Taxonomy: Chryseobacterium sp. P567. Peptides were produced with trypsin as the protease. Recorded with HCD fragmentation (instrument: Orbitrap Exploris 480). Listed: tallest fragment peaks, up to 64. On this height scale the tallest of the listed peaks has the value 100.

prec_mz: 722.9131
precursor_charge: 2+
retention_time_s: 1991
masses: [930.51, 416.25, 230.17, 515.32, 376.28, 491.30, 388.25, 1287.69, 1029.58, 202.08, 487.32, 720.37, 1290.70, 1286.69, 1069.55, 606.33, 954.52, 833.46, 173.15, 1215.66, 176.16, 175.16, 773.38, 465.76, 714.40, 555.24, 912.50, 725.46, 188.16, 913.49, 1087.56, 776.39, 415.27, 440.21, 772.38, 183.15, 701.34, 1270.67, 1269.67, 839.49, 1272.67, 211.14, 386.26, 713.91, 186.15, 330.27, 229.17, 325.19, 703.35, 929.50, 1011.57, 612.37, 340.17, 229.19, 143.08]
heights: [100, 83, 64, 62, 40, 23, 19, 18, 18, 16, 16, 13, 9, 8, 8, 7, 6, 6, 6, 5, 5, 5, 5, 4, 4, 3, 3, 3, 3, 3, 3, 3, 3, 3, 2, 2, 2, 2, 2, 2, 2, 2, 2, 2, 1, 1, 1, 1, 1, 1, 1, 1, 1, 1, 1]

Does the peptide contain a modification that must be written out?
Yes, it bears a TMT 6/10/11-plex tag on the N-terminus and a TMT 6/10/11-plex tag on K8.

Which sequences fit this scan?
(tmt)-WVPLNDDK(tmt) - 99%

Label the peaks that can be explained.
  930.51 y6
  416.25 b1
  230.17 tag ion
  515.32 b2
  376.28 y1
  491.30 y2
  388.25 a1
  1029.58 y7
  487.32 a2
  720.37 y4
  1069.55 b7
  606.33 y3
  954.52 b6
  833.46 y5
  465.76 y6^2
  714.40 p-NH3^2
  555.24 PLNDD internal
  912.50 y6-H2O
  725.46 b4
  913.49 y6-NH3
  440.21 PLND internal
  183.15 PL-CO internal
  839.49 b5
  211.14 PL internal
  713.91 p-H2O^2
  325.19 PLN internal
  703.35 y4-NH3
  1011.57 y7-H2O
  612.37 b3

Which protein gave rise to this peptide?
6-phosphogluconolactonase (pgl, A0A411DHE2, Chryseobacterium indologenes), residues 74 to 81.

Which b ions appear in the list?
b1, b2, b3, b4, b5, b6 and b7.

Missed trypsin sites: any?
No.

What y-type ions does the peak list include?
y1, y2, y3, y4, y5, y6 and y7.